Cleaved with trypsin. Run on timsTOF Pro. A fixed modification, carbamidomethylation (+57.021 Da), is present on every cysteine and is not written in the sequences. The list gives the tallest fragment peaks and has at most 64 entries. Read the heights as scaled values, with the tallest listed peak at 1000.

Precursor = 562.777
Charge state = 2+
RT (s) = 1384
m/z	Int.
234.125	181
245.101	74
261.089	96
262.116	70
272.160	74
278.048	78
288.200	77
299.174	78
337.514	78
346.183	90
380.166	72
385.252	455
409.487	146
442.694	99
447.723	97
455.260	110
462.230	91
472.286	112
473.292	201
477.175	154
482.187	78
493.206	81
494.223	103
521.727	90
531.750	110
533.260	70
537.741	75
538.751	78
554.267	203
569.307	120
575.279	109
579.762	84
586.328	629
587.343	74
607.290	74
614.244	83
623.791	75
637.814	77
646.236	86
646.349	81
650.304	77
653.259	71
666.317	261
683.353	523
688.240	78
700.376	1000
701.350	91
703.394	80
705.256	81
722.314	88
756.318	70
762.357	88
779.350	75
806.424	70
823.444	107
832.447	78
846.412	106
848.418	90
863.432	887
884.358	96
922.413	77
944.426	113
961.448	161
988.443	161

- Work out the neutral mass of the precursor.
  In daltons, 1123.539, from (m/z − 1.00728) × 2.

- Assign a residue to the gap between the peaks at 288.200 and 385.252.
  The gap is 97.052, which matches proline (P), residue mass 97.053.

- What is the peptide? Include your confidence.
  FNYNNSPIR, 99%

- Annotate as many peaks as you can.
  - y2, 288.200
- y3, 385.252
- y4, 472.286
- y5, 586.328
- y6, 700.376
- y7, 863.432
- b2, 262.116
- b5, 653.259
- y4-NH3, 455.260
- y5-NH3, 569.307
- y6-NH3, 683.353
- y7-NH3, 846.412
- a2, 234.125
- precursor-NH3++, 554.267

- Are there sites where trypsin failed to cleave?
  Zero missed sites.

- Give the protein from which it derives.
  Outer membrane lipoprotein carrier protein LolA (BruAb1_1978, Q57AQ2), residues 98 to 106.